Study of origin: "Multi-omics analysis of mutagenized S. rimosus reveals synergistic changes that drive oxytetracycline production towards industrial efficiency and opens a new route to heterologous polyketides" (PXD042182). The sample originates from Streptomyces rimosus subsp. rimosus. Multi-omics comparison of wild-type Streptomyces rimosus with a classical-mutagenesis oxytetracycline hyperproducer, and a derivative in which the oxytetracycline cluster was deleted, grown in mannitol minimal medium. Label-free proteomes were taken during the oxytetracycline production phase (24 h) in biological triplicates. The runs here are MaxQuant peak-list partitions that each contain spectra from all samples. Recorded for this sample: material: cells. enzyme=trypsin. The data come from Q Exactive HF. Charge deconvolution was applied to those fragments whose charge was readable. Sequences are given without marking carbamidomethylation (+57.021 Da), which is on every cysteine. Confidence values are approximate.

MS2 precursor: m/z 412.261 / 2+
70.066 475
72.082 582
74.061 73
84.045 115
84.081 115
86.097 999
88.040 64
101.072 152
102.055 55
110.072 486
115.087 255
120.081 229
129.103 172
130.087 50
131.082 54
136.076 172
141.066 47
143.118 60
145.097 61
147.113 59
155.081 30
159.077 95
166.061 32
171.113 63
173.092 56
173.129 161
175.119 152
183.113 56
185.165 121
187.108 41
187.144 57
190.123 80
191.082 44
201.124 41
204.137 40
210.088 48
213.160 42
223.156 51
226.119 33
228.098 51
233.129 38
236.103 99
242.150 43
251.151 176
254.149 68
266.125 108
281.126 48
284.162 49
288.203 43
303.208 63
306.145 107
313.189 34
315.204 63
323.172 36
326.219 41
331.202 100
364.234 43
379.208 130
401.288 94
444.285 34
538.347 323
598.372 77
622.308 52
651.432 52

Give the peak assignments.
175.12 = y1 +R, 288.20 = y2 +L, 401.29 = y3 +L, 538.35 = y4 +H, 651.43 = y5 +L, 326.22 = y5++, 173.09 = b2 +AT, 155.08 = b2-H2O, 145.10 = a2, 364.23 = int(LHL), 74.06 = Imm-T, 86.10 = Imm-L/I, 110.07 = Imm-H

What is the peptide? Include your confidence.
ATLHLLR
Est. probability: 0.95
Other candidates: none close

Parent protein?
ATPase family associated with various cellular activities (AAA) (SRIMR7_30570, A0ABY3ZDJ3), residues 267 to 273.

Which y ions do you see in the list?
y1, y2, y3, y4 and y5.

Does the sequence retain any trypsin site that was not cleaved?
None.

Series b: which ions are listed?
b2.